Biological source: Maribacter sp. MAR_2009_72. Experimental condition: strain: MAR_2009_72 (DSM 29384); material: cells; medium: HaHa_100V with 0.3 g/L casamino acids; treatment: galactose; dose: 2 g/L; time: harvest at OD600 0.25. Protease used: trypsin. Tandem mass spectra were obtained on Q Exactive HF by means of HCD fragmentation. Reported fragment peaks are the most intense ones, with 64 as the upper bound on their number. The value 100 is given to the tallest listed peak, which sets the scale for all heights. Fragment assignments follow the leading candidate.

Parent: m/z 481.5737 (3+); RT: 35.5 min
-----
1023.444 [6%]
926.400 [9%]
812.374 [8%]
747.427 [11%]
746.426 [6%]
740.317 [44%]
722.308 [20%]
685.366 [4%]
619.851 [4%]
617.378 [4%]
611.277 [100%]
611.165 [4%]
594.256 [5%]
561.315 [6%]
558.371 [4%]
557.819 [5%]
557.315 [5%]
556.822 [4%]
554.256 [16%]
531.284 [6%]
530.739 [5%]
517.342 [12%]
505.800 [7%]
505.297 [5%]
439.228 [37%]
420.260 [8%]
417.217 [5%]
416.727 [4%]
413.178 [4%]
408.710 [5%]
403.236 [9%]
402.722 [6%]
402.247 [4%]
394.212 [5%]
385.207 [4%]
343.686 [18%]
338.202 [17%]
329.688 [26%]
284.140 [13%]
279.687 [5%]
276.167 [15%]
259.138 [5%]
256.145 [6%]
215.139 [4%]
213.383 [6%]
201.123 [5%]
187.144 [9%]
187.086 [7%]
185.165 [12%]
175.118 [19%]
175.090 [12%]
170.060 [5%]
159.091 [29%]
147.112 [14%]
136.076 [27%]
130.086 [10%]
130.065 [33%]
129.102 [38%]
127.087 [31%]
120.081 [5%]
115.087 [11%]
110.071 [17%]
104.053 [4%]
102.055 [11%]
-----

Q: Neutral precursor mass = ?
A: The calculation (m/z − 1.00728) × 3 returns 1441.699 Da.

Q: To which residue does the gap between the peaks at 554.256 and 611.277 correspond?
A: For a gap of 57.021, the match is glycine (G), with residue mass 57.021.

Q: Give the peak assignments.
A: [(175.118, "y1 +R"), (276.167, "y2 +T"), (439.228, "y3 +Y"), (554.256, "y4 +D"), (611.277, "y5 +G"), (740.317, "y6 +E"), (926.400, "y7 +W"), (1023.444, "y8 +P"), (129.102, "b2(2+) +KK"), (420.260, "b3 +Y"), (259.138, "y2-NH3"), (594.256, "y5-NH3"), (722.308, "y6-H2O"), (402.247, "b3-H2O"), (403.236, "b3-NH3"), (343.686, "b5-NH3(2+)"), (256.145, "int(PW-CO)"), (284.140, "int(PW)"), (413.178, "int(PWE)"), (102.055, "imm E"), (136.076, "imm Y"), (159.091, "imm W")]

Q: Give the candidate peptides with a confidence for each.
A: KKYPWEGDYTR (almost certain)

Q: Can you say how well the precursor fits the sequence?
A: Error in ppm: +0.2 (calculated m/z 481.5736).